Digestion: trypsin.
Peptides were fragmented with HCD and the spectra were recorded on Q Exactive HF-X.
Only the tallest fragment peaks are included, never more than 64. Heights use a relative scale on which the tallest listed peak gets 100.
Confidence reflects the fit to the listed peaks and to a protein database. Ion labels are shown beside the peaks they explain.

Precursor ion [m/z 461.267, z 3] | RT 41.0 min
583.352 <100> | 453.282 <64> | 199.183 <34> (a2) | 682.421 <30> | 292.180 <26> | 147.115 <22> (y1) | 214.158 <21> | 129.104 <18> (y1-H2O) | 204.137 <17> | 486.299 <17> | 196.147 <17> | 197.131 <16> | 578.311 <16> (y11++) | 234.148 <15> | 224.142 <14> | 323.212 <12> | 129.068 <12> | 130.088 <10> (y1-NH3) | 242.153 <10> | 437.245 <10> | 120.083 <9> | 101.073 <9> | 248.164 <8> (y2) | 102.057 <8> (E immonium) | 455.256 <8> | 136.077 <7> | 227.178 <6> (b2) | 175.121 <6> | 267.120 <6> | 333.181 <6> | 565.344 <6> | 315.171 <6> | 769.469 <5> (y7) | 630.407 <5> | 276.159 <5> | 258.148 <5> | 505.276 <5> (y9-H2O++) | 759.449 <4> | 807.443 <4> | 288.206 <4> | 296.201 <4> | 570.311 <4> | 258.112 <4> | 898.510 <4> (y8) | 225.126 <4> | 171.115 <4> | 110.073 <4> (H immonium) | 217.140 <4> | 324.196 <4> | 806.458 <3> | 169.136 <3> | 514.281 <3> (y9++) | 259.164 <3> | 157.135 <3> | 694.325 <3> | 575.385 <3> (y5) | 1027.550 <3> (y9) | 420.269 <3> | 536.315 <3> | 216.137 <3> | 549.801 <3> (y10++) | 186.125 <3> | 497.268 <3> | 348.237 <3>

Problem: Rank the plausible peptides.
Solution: LIGAEEGHITLTK
Confidence: 0.99
Not ruled out: n/a